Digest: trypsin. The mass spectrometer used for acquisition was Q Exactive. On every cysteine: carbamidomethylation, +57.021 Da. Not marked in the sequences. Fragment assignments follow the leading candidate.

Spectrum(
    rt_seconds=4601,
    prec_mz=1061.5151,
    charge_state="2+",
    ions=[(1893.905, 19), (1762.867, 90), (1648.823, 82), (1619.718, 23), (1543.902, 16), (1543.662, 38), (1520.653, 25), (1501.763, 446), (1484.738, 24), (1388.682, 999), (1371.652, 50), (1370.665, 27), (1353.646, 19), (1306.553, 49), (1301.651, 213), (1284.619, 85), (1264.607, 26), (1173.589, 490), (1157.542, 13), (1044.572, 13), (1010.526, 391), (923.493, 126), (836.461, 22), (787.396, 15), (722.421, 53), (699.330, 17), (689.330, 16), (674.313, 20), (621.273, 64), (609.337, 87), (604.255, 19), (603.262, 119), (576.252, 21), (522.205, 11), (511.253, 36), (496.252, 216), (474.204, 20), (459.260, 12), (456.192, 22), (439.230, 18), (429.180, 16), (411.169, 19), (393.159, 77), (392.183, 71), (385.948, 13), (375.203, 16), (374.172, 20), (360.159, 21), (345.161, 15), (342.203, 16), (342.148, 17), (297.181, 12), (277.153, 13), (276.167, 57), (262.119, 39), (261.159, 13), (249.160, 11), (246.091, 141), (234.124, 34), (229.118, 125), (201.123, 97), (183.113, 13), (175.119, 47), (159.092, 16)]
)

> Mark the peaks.
175.12 y1, 201.12 a2, 229.12 b2, 234.12 int(NF-CO), 246.09 int(MN), 261.16 int(FL), 262.12 int(NF), 276.17 y2, 342.15 b3-H2O, 345.16 int(VMN), 360.16 b3, 375.20 int(NFL), 393.16 int(MNF), 439.23 y3, 456.19 b4-H2O, 474.20 b4, 496.25 y4, 603.26 b5-H2O, 609.34 y5, 621.27 b5, 722.42 y6, 836.46 y7, 923.49 y8, 1010.53 y9, 1173.59 y10, 1284.62 y11-NH3, 1301.65 y11, 1370.67 y12-H2O, 1371.65 y12-NH3, 1388.68 y12, 1484.74 y13-NH3, 1501.76 y13, 1648.82 y14, 1762.87 y15, 1893.91 y16

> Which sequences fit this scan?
{"EVMNFLSQYSSNLLGYTR": "very strong"}
Apparently also in the isolation window: EVYIVDVSGEMDLYNSYK, charge 2, m/z 1062.50; its peaks: 392.18 b3, 511.25 y4, 674.31 y5, 787.40 y6, 1306.55 y11, 1520.65 y13, 1619.72 y14